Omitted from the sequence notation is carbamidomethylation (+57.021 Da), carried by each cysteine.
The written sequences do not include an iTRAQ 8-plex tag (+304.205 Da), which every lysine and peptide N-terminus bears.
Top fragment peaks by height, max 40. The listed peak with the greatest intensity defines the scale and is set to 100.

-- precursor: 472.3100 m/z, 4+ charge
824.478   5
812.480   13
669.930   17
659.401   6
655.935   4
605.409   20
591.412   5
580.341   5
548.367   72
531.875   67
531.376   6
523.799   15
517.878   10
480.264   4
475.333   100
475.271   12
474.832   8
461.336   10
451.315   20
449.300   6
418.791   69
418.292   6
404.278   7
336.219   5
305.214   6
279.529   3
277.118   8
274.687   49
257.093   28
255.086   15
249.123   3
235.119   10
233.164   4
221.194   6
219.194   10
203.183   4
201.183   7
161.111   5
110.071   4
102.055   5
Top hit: VKLIFEPK
Estimated probability: 0.99
Modified residues: only the fixed ones; Formula: C69[13C]21H152N19[15N]3O20; Theoretical neutral mass: 1885.2169 Da; Share of listed intensity explained: 69%; Measured neutral mass: 1885.211 Da
Peak labels:
Imm-E 102.055
int FE-CO 249.123
y2++ 274.687
int FE 277.118
whole tag 305.214
b1+ 404.278
b2++ 418.791
y1+ 451.315
b3++ 475.333
b4++ 531.875
y2+ 548.367
b5++ 605.409
y3-H2O+ 659.401
b6++ 669.930
y4+ 824.478

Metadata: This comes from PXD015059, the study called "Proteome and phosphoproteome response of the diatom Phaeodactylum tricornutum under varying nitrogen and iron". This one is from Phaeodactylum tricornutum. Recorded for this sample: material: cells; fraction: fraction 3. Note that the instrument was LTQ Orbitrap Velos.